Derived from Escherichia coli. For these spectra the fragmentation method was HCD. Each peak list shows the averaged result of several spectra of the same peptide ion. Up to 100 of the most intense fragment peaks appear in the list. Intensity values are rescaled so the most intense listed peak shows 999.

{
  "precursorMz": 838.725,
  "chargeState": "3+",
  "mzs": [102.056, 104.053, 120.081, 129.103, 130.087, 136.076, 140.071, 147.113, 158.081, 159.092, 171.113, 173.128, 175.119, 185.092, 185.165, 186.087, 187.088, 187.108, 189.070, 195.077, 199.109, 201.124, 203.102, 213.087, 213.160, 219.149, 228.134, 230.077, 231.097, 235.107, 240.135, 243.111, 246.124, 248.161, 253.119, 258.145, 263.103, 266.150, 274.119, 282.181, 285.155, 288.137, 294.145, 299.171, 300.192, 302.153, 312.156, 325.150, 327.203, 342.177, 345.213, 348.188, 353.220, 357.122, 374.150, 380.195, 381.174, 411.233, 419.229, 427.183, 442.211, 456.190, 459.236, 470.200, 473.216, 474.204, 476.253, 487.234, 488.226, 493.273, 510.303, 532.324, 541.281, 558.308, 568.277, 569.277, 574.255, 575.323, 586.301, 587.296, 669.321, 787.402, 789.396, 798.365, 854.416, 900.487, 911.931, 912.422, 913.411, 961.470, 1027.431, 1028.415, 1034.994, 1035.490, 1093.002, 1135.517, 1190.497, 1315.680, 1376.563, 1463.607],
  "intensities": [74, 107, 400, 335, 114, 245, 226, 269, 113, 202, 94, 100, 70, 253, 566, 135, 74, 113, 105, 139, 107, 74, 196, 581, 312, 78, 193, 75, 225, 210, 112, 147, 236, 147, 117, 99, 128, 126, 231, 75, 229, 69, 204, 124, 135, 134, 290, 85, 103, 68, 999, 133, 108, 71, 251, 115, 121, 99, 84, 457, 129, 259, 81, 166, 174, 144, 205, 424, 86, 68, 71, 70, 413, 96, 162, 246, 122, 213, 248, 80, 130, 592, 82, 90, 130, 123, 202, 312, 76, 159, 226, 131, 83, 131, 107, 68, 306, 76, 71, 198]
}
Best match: ETVDFVDN[Deamidated]YDGTEKIPDVMPTK [firm, 99%]
Modifications: deamidation on N8
Formula: C110H168N24O41S
Theoretical neutral mass: 2513.1520 Da
Protein match: DNA gyrase subunit A (gyrA, P0AES4)
Protein's organism: Escherichia coli
Residues whose order the peaks leave open: E1-T2, F5-V6, D7-K14, P16-D17
Peak identities: a1+ at 102.056, imm. M at 104.053, imm. F at 120.081, y1-H2O+ at 129.103, y1-NH3+ at 130.087, imm. Y at 136.076, y1+ at 147.113, a2+ at 203.102, b2-H2O+ at 213.087, b2+ at 231.097, y2+ at 248.161, b3-H2O+ at 312.156, y3-H2O+ at 327.203, y3+ at 345.213, b4-H2O+ at 427.183, y4+ at 476.253, b5-H2O+ at 574.255, y5+ at 575.323, y7+ at 787.402, y8+ at 900.487, y16++ at 912.422, y18++ at 1035.490, y19++ at 1093.002